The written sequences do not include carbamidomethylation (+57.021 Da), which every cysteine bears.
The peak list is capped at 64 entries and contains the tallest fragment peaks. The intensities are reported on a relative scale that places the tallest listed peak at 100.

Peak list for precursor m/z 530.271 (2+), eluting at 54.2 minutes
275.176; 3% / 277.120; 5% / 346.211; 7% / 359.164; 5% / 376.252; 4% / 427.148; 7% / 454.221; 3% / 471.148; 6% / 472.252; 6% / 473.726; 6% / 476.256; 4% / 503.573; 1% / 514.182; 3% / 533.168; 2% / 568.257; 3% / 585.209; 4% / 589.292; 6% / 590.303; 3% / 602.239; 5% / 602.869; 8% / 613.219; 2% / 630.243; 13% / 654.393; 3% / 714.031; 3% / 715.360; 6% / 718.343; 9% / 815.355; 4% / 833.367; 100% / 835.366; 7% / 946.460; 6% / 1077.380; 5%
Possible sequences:
1. LIDENEAAGK, 99%
Modifications: none
Chemical formula: C44H74N12O18
Theoretical neutral mass: 1058.5244 Da
Explained intensity: 58%
Bond coverage: 6 of 9
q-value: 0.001
Neutral mass: 1058.527 Da
Cleavage: one end was not made by the enzyme
Peak identities:
y3: 275.176
y4: 346.211
y6: 589.292
y7: 718.343
y8: 833.367
y9: 946.460
y9++: 473.726
y8-H2O: 815.355
b5-NH3: 568.257

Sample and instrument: The sample comes from Flavobacterium johnsoniae. Digestion: trypsin. Acquired on timsTOF Pro.